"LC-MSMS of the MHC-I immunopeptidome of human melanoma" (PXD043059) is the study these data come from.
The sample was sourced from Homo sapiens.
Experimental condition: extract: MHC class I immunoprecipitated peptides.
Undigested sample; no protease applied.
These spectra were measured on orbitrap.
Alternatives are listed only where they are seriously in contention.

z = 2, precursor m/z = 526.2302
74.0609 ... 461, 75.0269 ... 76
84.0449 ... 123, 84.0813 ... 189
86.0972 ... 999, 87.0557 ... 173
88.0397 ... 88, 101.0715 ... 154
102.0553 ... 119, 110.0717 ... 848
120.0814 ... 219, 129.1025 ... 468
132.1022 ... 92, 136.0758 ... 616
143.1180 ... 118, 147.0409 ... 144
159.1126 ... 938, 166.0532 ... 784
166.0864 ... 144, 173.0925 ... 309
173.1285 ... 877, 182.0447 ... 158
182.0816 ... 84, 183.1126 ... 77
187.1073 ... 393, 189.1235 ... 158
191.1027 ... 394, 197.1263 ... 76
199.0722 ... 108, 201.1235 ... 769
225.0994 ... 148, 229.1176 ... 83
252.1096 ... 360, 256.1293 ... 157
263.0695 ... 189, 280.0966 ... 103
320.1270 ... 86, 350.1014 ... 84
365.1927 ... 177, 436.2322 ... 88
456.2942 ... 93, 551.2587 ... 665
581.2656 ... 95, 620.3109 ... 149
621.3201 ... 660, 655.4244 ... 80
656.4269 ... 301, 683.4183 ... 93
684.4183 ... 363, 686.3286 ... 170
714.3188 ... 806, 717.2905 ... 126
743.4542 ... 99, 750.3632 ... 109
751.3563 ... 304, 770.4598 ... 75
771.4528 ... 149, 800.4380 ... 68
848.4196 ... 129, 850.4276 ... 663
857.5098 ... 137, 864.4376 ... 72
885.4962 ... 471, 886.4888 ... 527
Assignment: HNIADYM(ox)TA
Estimated confidence: 99%
Monoisotopic mass: 1050.4440 Da | Matched intensity: 35% | Bond coverage: 6 of 8 | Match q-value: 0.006 | Source protein: Pre-mRNA-processing-splicing factor 8 (PRPF8, Q6P2Q9) | Position in protein: 1003-1011 | Species: Homo sapiens | Precursor neutral mass: 1050.446 Da | Stretches of unproven order: H1-N2, T8-A9
Annotated peaks:
| m/z | ion |
|---|---|
| 86.0972 | imm(L/I) |
| 110.0717 | imm(H) |
| 714.3188 | b6 |
| 551.2587 | b5 |
| 136.0758 | imm(Y) |
| 74.0609 | imm(T) |
| 191.1027 | y2 |
| 252.1096 | b2 |
| 173.0925 | y2-H2O |
| 365.1927 | b3 |
| 87.0557 | imm(N) |
| 686.3286 | a6 |
| 436.2322 | b4 |
| 88.0397 | imm(D) |
| 320.1270 | y3-H2O |